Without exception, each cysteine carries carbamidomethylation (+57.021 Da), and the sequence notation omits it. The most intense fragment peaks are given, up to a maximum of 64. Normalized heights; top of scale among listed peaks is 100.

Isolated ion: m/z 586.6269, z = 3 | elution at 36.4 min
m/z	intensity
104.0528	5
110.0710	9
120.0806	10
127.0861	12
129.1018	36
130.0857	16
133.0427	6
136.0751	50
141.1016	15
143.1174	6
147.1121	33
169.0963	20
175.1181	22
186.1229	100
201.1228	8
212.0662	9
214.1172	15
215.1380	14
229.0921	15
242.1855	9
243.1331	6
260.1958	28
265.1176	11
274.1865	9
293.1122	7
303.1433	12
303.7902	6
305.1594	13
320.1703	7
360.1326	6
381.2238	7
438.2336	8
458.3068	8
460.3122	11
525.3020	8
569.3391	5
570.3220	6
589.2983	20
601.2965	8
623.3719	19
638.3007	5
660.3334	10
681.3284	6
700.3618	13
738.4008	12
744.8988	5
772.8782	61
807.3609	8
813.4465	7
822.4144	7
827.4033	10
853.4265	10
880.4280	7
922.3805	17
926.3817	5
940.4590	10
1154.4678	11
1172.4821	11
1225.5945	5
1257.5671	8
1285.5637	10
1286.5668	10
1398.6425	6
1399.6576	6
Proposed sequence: NVYRPSTSDDYSILK (almost certain)
Molecular formula: C77H120N20O27
Mass error: -2.4 ppm
Explained intensity: 50%
Bonds covered: 10 of 14
Neutral mass: 1756.859 Da
Fragment annotation: 186.1229 [a2], 772.8782 [y13^2], 136.0751 [immonium Y], 129.1018 [y1-H2O], 147.1121 [y1], 260.1958 [y2], 623.3719 [y5], 130.0857 [y1-NH3], 214.1172 [b2], 738.4008 [y6], 460.3122 [y4], 853.4265 [y7], 940.4590 [y8], 242.1855 [y2-H2O], 201.1228 [internal SI], 822.4144 [y14^2], 320.1703 [internal YR], 1225.5945 [y11]

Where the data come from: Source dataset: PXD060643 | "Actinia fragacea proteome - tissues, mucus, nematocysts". Sample: Actinia fragacea. The proteins had been digested by trypsin. Fragmentation by HCD; spectra measured on Q Exactive HF.